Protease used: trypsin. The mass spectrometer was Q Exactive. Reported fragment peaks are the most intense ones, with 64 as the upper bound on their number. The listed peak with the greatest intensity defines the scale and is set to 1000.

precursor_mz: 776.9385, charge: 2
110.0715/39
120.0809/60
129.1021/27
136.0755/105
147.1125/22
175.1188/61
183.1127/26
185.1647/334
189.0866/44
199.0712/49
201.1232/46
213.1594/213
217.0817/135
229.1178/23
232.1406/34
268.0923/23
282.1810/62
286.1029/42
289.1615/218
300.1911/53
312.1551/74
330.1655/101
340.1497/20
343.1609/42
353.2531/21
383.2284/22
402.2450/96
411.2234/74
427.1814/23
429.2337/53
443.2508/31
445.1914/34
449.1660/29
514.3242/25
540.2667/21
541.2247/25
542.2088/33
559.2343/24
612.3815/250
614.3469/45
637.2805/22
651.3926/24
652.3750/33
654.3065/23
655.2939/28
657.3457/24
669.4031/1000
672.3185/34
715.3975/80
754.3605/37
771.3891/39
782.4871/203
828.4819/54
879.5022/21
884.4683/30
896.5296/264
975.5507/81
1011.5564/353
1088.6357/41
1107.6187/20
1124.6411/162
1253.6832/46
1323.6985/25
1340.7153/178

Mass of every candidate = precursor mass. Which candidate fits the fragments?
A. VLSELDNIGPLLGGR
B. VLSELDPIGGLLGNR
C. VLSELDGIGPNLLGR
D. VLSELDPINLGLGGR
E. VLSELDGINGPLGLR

Option A, VLSELDNIGPLLGGR.

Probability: 99%
Assignments: 669.40 = y7, 1011.56 = y10, 185.16 = a2, 896.53 = y9, 612.38 = y6, 289.16 = y3, 213.16 = b2, 782.49 = y8, 1340.72 = y13, 1124.64 = y11, 330.17 = int. LSE, 402.25 = y4, 312.16 = int. LSE-H2O, 411.22 = b4-H2O, 282.18 = b3-H2O, 175.12 = y1, 300.19 = b3, 429.23 = b4, 201.12 = int. LS, 1253.68 = y12, 343.16 = int. LDN, 771.39 = b7, 754.36 = b7-NH3, 445.19 = int. SELD, 232.14 = y2, 652.38 = y7-NH3, 443.25 = int. LSEL, 884.47 = b8, 183.11 = int. LS-H2O, 1323.70 = y13-NH3, 657.35 = b6, 229.12 = int. LD, 879.50 = y9-NH3, 1107.62 = y11-NH3
Probable co-eluting peptide: DTSYLFITGPDVVK [z=2] - 147.11 = y1, 217.08 = b2, 614.35 = y6, 715.40 = y7, 828.48 = y8, 975.55 = y9, 1088.64 = y10